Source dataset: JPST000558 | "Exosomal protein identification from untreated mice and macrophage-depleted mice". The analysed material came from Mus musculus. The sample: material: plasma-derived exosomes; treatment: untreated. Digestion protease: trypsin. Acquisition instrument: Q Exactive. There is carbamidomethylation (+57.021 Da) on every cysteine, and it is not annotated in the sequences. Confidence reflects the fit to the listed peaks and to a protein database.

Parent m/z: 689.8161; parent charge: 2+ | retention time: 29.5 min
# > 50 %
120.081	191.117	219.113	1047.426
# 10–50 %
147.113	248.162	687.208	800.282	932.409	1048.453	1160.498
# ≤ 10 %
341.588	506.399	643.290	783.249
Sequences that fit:
- AFIDCCNHITK (0.99)
PTMs: only the fixed ones | Calculated mass: 1377.6169 Da | Precursor error: +0.5 ppm | Matched intensity: 74% | Protein match: Complement C3 (C3, P01027) | Location: 723-733 | Species: Mus musculus | Order not shown by the fragments: A1-F2, C5-I9
Peak labels: 120.081 = imm(F) | 147.113 = y1 | 191.117 = a2 | 219.113 = b2 | 248.162 = y2 | 932.409 = y7 | 1047.426 = y8